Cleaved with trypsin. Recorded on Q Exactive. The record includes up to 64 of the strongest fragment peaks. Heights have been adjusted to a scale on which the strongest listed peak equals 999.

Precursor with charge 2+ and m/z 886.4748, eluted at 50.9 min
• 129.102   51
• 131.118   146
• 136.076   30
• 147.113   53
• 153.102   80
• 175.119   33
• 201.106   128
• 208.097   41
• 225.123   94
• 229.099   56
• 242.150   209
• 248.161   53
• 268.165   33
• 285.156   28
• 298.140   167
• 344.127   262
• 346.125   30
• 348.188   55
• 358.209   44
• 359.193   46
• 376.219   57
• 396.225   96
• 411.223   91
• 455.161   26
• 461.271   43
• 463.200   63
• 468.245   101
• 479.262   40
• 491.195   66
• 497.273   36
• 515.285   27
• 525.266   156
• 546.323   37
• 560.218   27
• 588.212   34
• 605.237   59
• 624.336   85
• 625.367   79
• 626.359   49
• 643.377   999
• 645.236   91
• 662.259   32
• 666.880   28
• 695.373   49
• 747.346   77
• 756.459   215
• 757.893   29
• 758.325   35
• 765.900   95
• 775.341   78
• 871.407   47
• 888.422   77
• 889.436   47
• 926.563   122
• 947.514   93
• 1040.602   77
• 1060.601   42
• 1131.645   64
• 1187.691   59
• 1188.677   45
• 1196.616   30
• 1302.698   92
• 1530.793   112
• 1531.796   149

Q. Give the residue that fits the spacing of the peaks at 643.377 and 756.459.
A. The gap equals 113.082 and corresponds to leucine or isoleucine (L/I), which has a residue mass of 113.084.

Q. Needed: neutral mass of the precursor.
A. By the relation M = (m/z − 1.00728) × 2, M is 1770.935 Da.

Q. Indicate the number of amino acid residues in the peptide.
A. Length: 16 residues.

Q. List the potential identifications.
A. LQPMDFNGIIPGLQTK (prob. 99%)

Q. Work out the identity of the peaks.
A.
129.10: y1-H2O
147.11: y1
201.11: int PM-CO
225.12: b2-NH3
229.10: int PM
242.15: b2
248.16: y2
268.17: int IPG
285.16: int NGI
344.13: int PMD
358.21: y3-H2O
359.19: y3-NH3
376.22: y3
396.23: int PGLQ
491.20: int PMDF
497.27: int PGLQT
546.32: y5
605.24: int PMDFN
625.37: y6-H2O
643.38: y6
662.26: int PMDFNG
756.46: y7
765.90: y14²⁺
926.56: y9
1040.60: y10
1302.70: y12
1530.79: y14
1531.80: y14 iso1

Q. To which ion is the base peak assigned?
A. That's y6 at m/z 643.377, in other words the last 6 residues (PGLQTK), charge 1+.

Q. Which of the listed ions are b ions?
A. b2.

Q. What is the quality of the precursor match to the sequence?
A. The calculated m/z equals 886.4742; accordingly, the error equals +0.7 ppm.